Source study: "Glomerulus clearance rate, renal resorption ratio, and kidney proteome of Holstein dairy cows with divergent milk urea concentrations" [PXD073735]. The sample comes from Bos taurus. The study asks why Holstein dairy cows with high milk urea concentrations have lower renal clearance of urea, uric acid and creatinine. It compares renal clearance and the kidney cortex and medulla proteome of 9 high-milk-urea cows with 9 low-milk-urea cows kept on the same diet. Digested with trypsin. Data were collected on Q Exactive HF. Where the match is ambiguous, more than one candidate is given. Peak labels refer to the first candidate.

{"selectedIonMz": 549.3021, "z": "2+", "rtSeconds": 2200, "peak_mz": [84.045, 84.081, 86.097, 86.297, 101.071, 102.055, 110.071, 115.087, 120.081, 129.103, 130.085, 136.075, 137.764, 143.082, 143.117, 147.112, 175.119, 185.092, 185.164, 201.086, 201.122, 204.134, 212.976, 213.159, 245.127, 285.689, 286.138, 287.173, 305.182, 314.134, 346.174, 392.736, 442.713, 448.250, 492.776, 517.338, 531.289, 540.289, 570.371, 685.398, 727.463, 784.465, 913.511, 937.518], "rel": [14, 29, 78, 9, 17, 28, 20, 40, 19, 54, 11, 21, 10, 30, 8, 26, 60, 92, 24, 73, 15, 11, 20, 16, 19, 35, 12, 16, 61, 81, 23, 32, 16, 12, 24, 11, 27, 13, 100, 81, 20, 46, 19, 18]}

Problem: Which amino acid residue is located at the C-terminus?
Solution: R (arginine).

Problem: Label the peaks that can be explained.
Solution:
84.05  immonium E-H2O
84.08  immonium K-NH3
86.10  immonium L/I
102.06  immonium E
175.12  y1
185.09  b2
201.09  internal AE
285.69  y5++
286.14  a3
314.13  b3
392.74  y7++
448.25  y8-H2O++
492.78  y9++
540.29  prec-H2O++
570.37  y5
685.40  y6
784.47  y7
913.51  y8

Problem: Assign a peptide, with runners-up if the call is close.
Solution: (+42.01)-AAEVDGPLKR
How sure: 99%

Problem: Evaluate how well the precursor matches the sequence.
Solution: The calculated value is m/z 549.3011, and the resulting error is +1.8 ppm.

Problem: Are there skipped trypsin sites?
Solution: Uncut after K9; total 1.